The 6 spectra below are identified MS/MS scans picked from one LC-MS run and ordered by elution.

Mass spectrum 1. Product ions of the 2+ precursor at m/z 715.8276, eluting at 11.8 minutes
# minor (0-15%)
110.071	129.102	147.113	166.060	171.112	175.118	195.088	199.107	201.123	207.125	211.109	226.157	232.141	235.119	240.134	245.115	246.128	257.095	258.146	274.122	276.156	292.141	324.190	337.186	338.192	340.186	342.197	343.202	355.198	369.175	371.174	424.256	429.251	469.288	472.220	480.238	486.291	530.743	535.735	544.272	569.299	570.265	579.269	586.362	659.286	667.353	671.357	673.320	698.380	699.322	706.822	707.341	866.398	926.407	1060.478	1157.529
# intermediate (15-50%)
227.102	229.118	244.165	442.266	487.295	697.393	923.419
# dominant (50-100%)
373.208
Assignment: IC[Carbamidomethyl]PHGPGYTTDGR
Reliability: very high, 99%
Alternative assignments: none close
Modified residues: carbamidomethylation on C2
Elemental formula: C60H91N19O20S
Mass error: -0.1 ppm
Taxon: Bos taurus
Fragment assignments: 923.419 y9, 274.122 b2, 530.743 y10^2, 1157.529 y11, 866.398 y8, 232.141 y2, 246.128 a2, 579.269 y11^2, 570.265 y11-H2O^2, 175.118 y1, 110.071 imm H, 659.286 y12^2, 1060.478 y10, 371.174 b3, 292.141 internal PHG, 706.822 precursor-H2O^2

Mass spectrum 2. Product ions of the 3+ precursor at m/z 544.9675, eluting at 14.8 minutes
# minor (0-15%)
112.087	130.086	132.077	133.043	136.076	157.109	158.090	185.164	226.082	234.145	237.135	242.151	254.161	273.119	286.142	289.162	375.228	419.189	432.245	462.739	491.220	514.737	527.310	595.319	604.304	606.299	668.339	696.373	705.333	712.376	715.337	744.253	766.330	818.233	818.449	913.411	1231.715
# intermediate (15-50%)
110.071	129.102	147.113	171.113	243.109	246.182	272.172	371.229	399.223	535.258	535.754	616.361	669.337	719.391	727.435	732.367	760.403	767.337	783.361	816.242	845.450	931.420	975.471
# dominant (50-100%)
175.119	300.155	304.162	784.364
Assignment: IGAC[Carbamidomethyl]PAAHKPLLGAEK
Reliability: high, 90%
Alternative assignments: none close
Modified residues: carbamidomethylation on C4
Elemental formula: C72H121N21O20S
Mass error: -0.7 ppm
Taxon: Bos taurus
Fragment assignments: 171.113 b2, 147.113 y1, 110.071 imm H, 616.361 y12^2, 727.435 y7, 760.403 y15^2, 129.102 y1-H2O, 133.043 imm C(cam), 696.373 y13^2, 1231.715 y12, 130.086 y1-NH3, 242.151 b3

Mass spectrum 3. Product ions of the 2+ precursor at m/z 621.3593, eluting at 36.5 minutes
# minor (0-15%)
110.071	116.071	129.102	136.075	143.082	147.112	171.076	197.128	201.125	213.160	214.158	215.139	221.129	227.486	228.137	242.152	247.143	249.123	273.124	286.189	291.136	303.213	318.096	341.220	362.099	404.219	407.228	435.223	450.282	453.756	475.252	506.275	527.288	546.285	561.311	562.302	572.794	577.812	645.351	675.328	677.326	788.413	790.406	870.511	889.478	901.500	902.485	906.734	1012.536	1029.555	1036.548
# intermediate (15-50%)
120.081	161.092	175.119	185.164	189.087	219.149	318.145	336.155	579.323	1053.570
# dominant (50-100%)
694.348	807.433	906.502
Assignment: LVQLLEAAQEK
Reliability: high, 90%
Alternative assignments: none close
Modified residues: none
Elemental formula: C55H96N14O18
Mass error: +1.1 ppm
Taxon: Bos taurus
Fragment assignments: 185.164 a2, 788.413 y7, 675.328 y6, 341.220 b3, 404.219 y3, 506.275 y9-H2O^2, 901.500 y8, 213.160 b2, 546.285 y5, 129.102 y1-H2O, 1029.555 y9, 475.252 y4, 1012.536 y9-NH3, 147.112 y1

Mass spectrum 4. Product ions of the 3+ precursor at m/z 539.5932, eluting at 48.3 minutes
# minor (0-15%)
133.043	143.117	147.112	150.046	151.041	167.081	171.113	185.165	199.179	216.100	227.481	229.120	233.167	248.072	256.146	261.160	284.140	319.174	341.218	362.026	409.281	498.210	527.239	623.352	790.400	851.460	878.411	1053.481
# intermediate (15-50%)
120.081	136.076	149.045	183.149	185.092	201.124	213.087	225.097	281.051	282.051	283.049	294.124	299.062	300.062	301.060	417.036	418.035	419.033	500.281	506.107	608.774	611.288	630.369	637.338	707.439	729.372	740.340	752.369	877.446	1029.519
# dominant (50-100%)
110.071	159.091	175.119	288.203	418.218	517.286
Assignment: SHSWLESC[Carbamidomethyl]IVGWR
Reliability: very high, 99%
Alternative assignments: none close
Modified residues: carbamidomethylation on C8
Elemental formula: C72H105N21O20S
Mass error: +0.8 ppm
Taxon: Bos taurus
Fragment assignments: 159.091 imm W, 517.286 y4, 418.218 y3, 175.119 y1, 110.071 imm H, 630.369 y5, 611.288 b5, 225.097 b2, 740.340 b6, 133.043 imm C(cam), 790.400 y6, 498.210 b4

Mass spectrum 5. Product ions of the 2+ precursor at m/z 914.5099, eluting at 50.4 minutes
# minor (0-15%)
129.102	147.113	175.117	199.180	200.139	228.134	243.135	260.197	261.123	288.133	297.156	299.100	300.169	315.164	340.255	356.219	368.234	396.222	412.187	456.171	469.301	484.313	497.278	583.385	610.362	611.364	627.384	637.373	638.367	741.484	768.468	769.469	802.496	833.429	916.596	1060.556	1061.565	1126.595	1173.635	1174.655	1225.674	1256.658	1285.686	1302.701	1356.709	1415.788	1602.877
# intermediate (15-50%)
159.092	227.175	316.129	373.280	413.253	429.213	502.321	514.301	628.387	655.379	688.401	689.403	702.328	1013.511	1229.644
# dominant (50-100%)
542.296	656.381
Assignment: NLSVLQLNITNTQEIK
Reliability: high, 85%
Alternative assignments: none close
Modified residues: none
Elemental formula: C79H138N22O27
Mass error: -2.7 ppm
Taxon: Bos taurus
Fragment assignments: 655.379 b6, 260.197 y2, 627.384 a6, 147.113 y1, 228.134 b2, 297.156 b3-H2O, 200.139 a2, 129.102 y1-H2O, 396.222 b4-H2O, 768.468 b7, 833.429 y7, 1173.635 y10, 1060.556 y9, 637.373 b6-H2O, 315.164 b3

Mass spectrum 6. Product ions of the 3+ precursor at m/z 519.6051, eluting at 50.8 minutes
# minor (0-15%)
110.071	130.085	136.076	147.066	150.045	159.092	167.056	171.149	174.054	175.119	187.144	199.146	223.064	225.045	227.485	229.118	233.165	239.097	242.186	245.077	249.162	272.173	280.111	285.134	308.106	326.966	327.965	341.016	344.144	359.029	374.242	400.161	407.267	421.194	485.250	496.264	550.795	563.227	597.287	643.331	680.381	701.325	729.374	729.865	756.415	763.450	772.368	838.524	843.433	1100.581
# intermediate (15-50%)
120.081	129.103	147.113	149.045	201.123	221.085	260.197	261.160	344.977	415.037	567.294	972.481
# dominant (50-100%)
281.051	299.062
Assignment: VEDLKEYIC[Carbamidomethyl]FLK
Reliability: very high, 99%
Alternative assignments: none close
Modified residues: carbamidomethylation on C9
Elemental formula: C72H113N15O21S
Mass error: -1.4 ppm
Taxon: Bos taurus
Fragment assignments: 260.197 y2, 201.123 a2, 129.103 y1-H2O, 972.481 y7, 147.113 y1, 120.081 imm F, 567.294 y4, 843.433 y6, 242.186 y2-H2O, 680.381 y5, 229.118 b2, 136.076 imm Y, 1100.581 y8, 550.795 y8^2, 130.085 y1-NH3, 421.194 internal IC[Carbamidomethyl]F, 729.374 y11^2, 407.267 y3, 344.144 b3

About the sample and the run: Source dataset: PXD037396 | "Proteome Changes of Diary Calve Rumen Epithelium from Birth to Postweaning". Material from Bos taurus was analysed. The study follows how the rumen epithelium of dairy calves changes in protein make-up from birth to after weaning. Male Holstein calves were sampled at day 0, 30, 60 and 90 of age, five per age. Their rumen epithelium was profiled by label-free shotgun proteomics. Conditions of this sample: strain: Holstein; material: rumen epithelium. Peptides were generated by digestion with trypsin. Spectra were acquired by HCD fragmentation; the instrument was Q Exactive HF.